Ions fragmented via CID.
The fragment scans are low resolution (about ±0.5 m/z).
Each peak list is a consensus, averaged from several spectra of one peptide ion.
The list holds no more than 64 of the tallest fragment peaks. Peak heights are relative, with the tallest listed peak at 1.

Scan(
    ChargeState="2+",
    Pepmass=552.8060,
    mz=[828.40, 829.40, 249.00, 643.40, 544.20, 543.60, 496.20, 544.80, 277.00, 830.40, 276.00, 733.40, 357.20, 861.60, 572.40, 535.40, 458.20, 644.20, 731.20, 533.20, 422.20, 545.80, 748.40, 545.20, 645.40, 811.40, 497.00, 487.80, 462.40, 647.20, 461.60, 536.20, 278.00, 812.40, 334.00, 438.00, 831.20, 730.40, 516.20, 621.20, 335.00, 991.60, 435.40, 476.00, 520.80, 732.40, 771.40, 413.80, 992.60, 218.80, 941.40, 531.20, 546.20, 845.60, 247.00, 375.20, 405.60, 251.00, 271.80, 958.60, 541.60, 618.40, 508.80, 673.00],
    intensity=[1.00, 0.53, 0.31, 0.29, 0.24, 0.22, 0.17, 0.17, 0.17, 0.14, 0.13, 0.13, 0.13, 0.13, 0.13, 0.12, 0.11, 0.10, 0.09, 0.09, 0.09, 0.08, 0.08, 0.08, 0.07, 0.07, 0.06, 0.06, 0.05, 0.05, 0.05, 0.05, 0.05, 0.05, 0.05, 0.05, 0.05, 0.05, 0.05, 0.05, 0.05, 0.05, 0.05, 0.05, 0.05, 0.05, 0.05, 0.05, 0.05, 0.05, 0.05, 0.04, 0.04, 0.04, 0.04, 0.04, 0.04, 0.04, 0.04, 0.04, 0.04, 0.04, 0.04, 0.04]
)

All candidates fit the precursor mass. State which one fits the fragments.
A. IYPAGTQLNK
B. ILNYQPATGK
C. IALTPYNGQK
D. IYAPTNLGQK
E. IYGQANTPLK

E.

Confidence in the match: 0.99
Peak annotations:
357.20: y3
458.20: y4
572.40: y5
643.40: y6
771.40: y7
828.40: y8
991.60: y9
496.20: y9(2+)
277.00: b2
334.00: b3
533.20: b5
647.20: b6
748.40: b7
958.60: b9
811.40: y8-NH3
516.20: b5-NH3
730.40: b7-H2O
731.20: b7-NH3
941.40: b9-NH3
249.00: a2
543.60: precursor-H2O(2+)
829.40: y8 13C